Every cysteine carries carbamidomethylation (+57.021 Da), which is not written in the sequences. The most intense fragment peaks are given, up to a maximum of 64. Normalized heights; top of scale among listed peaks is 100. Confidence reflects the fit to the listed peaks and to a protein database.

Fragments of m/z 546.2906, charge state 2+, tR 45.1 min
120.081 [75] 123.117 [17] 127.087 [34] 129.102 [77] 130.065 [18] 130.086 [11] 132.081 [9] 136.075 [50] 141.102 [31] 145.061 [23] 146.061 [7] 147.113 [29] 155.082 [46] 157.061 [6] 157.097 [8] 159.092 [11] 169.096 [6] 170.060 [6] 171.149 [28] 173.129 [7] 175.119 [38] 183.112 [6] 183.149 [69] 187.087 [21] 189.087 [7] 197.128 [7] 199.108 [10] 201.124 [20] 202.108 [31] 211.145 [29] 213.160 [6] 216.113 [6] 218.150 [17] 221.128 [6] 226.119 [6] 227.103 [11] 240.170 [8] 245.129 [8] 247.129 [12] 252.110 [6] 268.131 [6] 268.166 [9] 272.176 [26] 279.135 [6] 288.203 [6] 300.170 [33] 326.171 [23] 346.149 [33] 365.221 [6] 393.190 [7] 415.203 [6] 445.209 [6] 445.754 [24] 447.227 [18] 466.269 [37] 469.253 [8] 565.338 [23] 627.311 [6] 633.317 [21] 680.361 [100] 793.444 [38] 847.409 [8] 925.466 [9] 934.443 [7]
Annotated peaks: 147.113 y1+, 218.150 y2+, 365.221 y3+, 466.269 y4+, 565.338 y5+, 680.361 y6+, 793.444 y7+, 445.754 y8++, 145.061 b2+, 129.102 y1-H2O+, 130.086 y1-NH3+, 201.124 y2-NH3+, 268.166 internal-GPI, 326.171 internal-PID, 120.081 F immonium
Putative IDs: {"SGGPIDVTFAK": "99%"}
Mods: none
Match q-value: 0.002
Neutral mass: 1090.567 Da
Cleavage: one end was not made by the enzyme
Order taken from the database: S1-G2

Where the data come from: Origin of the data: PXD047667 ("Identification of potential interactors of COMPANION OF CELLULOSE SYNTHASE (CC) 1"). This sample is of Arabidopsis thaliana origin. Sample conditions: material: seedlings; time: 10 days growth; medium: liquid half-strength Murashige and Skoog with 1% sucrose; extract: microsomal fraction, anti-GFP immunoprecipitation. The protease used was trypsin. Instrument and fragmentation method: Q Exactive HF, HCD.